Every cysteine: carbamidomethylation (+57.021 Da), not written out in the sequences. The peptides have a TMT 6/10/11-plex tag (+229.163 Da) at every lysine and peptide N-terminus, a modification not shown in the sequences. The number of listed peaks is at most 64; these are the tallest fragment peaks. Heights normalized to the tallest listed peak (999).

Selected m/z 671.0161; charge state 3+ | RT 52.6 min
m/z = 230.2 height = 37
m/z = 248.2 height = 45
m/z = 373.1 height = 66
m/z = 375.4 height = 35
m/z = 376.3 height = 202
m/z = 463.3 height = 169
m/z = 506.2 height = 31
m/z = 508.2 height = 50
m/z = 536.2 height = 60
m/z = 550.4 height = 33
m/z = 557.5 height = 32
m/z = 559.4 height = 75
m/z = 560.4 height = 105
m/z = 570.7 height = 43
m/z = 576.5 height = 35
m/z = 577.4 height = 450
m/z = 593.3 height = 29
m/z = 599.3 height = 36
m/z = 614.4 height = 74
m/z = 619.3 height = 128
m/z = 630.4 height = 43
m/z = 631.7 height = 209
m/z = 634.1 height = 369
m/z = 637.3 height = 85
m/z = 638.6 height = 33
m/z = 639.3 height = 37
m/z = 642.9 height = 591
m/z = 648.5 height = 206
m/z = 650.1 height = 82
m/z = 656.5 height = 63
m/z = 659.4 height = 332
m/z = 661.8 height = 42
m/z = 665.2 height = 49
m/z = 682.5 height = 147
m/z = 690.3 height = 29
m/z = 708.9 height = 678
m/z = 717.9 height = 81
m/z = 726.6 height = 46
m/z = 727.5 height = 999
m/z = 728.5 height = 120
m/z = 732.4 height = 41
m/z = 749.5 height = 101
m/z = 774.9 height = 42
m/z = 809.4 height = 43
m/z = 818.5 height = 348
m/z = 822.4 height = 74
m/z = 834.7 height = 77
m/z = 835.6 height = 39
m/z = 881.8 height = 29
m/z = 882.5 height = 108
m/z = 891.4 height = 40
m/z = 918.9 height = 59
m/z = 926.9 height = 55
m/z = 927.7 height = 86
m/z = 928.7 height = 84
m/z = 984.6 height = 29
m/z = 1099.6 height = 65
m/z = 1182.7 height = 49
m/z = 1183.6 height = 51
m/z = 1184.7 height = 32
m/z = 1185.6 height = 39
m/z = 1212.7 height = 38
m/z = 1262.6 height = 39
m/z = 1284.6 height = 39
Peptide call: AGQAGLPCDYTANSK (confidence 99%)
Precursor mass error: +0.9 ppm
Matched intensity: 70%
Bond coverage: 9 of 14
Protein match: Major centromere autoantigen B (CENPB, P07199)
Species: Homo sapiens
Observed mass: 2010.026 Da
Residues whose order the peaks leave open: A1-G5, P7-C8
Assignments: b6 at 727.5 | b12-18^2 at 708.9 | y9^2 at 642.9 | y3 at 577.4 | y9-18^2 at 634.1 | b14^2 at 818.5 | b10^2 at 631.7 | y4 at 648.5 | y1 at 376.3 | y2 at 463.3 | b11^2 at 682.5 | b6 M+1 at 728.5 | y3-17 at 560.4 | y5 at 749.5 | b12^2 at 717.9 | y3-18 at 559.4 | b5 at 614.4 | b9 at 1099.6 | b14-18^2 at 809.4 | y4-18 at 630.4 | b13^2 at 774.9 | y5-17 at 732.4 | y9 at 1284.6 | b10 at 1262.6 | y5^2 at 375.4 | b9^2 at 550.4 | b8 at 984.6

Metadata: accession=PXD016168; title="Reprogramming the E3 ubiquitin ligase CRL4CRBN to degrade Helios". Species: Homo sapiens. Sample details: run type: fraction series; strain: Jurkat; material: cells; health: T-cell acute lymphoblastic leukemia cell line; time: 4 hours; tmt channels: vehicle (DMSO) x3, ALV1 1 µM, ALV2 1 µM; fraction: 8. Enzyme used for proteolysis: trypsin. How were the spectra acquired? On Orbitrap Fusion Lumos, using CID. Fragment m/z values are accurate only to about 0.5.